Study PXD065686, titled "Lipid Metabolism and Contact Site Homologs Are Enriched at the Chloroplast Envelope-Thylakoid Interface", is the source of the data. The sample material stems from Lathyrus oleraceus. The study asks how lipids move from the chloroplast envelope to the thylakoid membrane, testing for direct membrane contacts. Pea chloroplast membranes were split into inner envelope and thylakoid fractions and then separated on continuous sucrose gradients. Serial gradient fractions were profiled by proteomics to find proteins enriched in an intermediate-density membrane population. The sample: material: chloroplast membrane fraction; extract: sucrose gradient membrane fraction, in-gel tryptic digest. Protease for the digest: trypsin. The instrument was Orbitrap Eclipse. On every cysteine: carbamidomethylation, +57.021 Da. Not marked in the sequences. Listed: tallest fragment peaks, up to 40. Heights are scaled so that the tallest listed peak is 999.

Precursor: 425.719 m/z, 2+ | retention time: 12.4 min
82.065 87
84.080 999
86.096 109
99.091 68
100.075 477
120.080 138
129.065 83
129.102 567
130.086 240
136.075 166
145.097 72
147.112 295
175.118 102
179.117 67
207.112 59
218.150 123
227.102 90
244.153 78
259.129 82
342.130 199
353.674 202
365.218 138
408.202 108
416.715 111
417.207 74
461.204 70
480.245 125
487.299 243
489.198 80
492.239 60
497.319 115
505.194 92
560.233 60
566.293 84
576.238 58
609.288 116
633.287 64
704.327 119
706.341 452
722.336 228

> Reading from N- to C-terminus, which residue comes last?
Lysine (K)

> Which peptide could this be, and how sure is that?
QIEDFAK
How sure: 98%
Runners-up: none found

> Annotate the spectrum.
* 84.080 = Imm-K-NH3
* 129.102 = y1-H2O
* 147.112 = y1
* 130.086 = y1-NH3
* 365.218 = y3
* 120.080 = Imm-F
* 480.245 = y4
* 218.150 = y2
* 704.327 = b6
* 609.288 = y5
* 416.715 = p-H2O++
* 86.096 = Imm-L/I
* 417.207 = p-NH3++
* 633.287 = b5

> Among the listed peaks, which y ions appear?
y1, y2, y3, y4 and y5.

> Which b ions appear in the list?
b5 and b6.